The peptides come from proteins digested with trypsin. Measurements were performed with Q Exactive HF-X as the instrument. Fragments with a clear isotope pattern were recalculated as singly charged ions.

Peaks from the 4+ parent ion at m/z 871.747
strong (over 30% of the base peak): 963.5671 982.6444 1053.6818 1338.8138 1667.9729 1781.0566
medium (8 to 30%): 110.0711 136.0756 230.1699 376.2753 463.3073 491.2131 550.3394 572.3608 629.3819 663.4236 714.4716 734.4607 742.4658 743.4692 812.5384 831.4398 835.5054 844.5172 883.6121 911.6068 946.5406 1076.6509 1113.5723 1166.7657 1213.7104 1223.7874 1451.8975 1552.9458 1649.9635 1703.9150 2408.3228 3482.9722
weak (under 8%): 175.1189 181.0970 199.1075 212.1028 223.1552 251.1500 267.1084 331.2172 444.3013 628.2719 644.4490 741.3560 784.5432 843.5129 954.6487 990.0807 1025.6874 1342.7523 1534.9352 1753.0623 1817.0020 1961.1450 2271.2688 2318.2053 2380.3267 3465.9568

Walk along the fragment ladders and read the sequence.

With m/z 871.747 and charge 4+, the precursor has a neutral mass of 3482.959 Da.

Take water plus a proton (19.018) as the start and read the y series from the C-terminus:
y1 376.2753: +357.2575 = K(+229.16)
y2 463.3073: +87.0320 = S
y3 550.3394: +87.0321 = S
y4 663.4236: +113.0842 = L/I
y5 734.4607: +71.0371 = A
y6 835.5054: +101.0447 = T
y7 963.5671: +128.0617 = Q
y8 1076.6509: +113.0838 = L/I
y9 1213.7104: +137.0595 = H
y10 1342.7523: +129.0419 = E
y ion 1703.9150: +361.1627 = a gap that this step does not resolve
y ion 1817.0020: +113.0870 = L/I
y ion 2318.2053: +501.2033 = a gap that this step does not resolve
Delta mass, final y ion to intact peptide (MH+): 1165.76 = a gap that this step does not resolve

The b series goes from the N-terminus, and its starting value is a proton (1.007):
b2 644.4490: +643.4417 = a gap that could be G + K(+229.16), after taking off the terminal +229.16
b4 812.5384: +168.0894 = a gap that could be A + P
b5 911.6068: +99.0684 = V
b6 982.6444: +71.0376 = A
b7 1053.6818: +71.0374 = A
b8 1166.7657: +113.0839 = L/I
b9 1223.7874: +57.0217 = G
b10 1338.8138: +115.0264 = D
b11 1451.8975: +113.0837 = L/I
b12 1552.9458: +101.0483 = T
b13 1667.9729: +115.0271 = D
b14 1781.0566: +113.0837 = L/I
b ion 2271.2688: +490.2122 = a gap that this step does not resolve
b ion 2408.3228: +137.0540 = H

What the steps support is {643.4417}{168.0894}VAALGDLTDL{361.1627}EHLQTALSSK[+229.1629]; they leave the rest open. Any L could be I.

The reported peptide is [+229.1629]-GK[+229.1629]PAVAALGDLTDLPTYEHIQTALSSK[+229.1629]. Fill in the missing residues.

- [+229.1629]-GK[+229.1629]: calculated 643.442, observed 643.4417
- PA: calculated 168.090, observed 168.0894
- PTY: calculated 361.164, observed 361.1627
The peptide's calculated mass is 3482.959 Da.

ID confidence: 0.99
Identified fragments:
y1 376.2753
y2 463.3073
y3 550.3394
y4 663.4236
y5 734.4607
y6 835.5054
y7 963.5671
y8 1076.6509
y9 1213.7104
y10 1342.7523
y13 1703.9150
y14 1817.0020
y19 2318.2053
b2 644.4490
b4 812.5384
b5 911.6068
b6 982.6444
b7 1053.6818
b8 1166.7657
b9 1223.7874
b10 1338.8138
b11 1451.8975
b12 1552.9458
b13 1667.9729
b14 1781.0566
b16++ 990.0807
b18 2271.2688
b19 2408.3228
y2-H2O++ 223.1552
y7-NH3 946.5406
b12-H2O 1534.9352
b13-H2O 1649.9635
b16-H2O 1961.1450
a4 784.5432
a5 883.6121
a6 954.6487
a7 1025.6874
a14 1753.0623
a19 2380.3267
internal PT-H2O 181.0970
internal PT 199.1075
internal HI 251.1500
internal EH 267.1084
internal PTYE 491.2131
internal PTYEH 628.2719
internal PTYEHI 741.3560
Imm-H 110.0711
Imm-Y 136.0756
whole tag 230.1699